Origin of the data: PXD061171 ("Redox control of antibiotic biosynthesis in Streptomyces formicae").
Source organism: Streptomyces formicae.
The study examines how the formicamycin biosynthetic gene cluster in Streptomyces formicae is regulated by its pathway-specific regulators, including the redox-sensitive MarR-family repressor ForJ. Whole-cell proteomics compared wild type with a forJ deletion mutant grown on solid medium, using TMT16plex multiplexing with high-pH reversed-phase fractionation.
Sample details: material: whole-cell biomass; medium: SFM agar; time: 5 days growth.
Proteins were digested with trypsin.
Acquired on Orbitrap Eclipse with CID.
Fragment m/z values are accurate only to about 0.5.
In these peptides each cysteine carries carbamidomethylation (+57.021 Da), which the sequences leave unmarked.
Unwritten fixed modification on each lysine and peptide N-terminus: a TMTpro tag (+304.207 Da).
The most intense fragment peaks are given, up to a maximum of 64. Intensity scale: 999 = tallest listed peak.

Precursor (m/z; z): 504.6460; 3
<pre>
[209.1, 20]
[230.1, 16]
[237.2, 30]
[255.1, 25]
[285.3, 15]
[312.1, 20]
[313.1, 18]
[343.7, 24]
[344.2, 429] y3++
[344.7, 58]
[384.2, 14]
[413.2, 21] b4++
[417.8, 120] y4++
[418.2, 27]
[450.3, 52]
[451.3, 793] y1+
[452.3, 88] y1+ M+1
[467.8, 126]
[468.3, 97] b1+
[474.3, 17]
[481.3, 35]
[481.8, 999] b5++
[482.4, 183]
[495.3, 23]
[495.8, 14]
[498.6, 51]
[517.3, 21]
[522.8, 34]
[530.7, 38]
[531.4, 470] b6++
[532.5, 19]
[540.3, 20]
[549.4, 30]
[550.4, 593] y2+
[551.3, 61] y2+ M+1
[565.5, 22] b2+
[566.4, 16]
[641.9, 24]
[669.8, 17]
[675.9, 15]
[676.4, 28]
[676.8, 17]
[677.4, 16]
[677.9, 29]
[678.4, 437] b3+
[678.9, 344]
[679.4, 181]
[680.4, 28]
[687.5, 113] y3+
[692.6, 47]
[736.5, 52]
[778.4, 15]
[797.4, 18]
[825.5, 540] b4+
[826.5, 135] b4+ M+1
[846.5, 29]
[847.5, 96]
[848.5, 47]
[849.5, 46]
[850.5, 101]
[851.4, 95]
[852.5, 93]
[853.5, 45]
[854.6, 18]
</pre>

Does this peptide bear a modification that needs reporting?
No, nothing to report.

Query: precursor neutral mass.
1510.916 Da, i.e. (m/z − 1.00728) × 3.

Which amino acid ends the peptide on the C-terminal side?
Lysine (K)

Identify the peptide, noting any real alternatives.
1. YPLFHVK [0.99]

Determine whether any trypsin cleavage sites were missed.
No, none.